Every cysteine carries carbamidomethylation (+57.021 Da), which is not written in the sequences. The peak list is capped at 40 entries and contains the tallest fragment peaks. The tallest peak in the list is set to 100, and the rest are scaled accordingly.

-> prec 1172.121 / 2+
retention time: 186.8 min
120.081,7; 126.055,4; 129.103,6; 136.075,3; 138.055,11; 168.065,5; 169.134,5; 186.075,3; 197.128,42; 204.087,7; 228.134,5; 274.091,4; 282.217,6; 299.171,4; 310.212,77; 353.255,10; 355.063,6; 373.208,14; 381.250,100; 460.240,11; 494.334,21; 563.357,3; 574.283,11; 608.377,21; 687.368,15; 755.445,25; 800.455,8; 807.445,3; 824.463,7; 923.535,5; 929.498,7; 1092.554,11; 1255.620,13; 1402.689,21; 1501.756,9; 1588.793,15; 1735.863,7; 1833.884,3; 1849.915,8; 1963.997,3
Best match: [+26.0157]-LGLALNFSVFYYEILNSPEK
Confidence: good, 90%
Other contenders: n/a
Mods: an acetaldehyde adduct on the N-terminus
Matched intensity: 91%
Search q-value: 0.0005
Order not fixed by the main ion series: L1-G2, P18-K20
Peak identities:
120.081,7 (imm. F); 126.055,4 (?); 129.103,6 (y1-H2O); 136.075,3 (imm. Y); 138.055,11 (?); 168.065,5 (?); 169.134,5 (a2); 186.075,3 (?); 197.128,42 (b2); 204.087,7 (?); 228.134,5 (internal-LN); 274.091,4 (?); 282.217,6 (a3); 299.171,4 (internal-ALN); 310.212,77 (b3); 353.255,10 (a4); 355.063,6 (?); 373.208,14 (y3); 381.250,100 (b4); 460.240,11 (y4); 494.334,21 (b5); 563.357,3 (?); 574.283,11 (y5); 608.377,21 (b6); 687.368,15 (y6); 755.445,25 (b7); 800.455,8 (y7); 807.445,3 (?); 824.463,7 (b8-H2O); 923.535,5 (b9-H2O); 929.498,7 (y8); 1092.554,11 (y9); 1255.620,13 (y10); 1402.689,21 (y11); 1501.756,9 (y12); 1588.793,15 (y13); 1735.863,7 (y14); 1833.884,3 (?); 1849.915,8 (y15); 1963.997,3 (?)

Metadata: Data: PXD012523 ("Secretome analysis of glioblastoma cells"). The origin of the sample is Homo sapiens. Recorded for this sample: strain: LN308 glioblastoma cell line; material: conditioned medium (secretome); medium: serum-free DMEM; extract: ethanol-precipitated proteins, tryptic digest. Protease for the digest: trypsin. Setup: Q Exactive, HCD.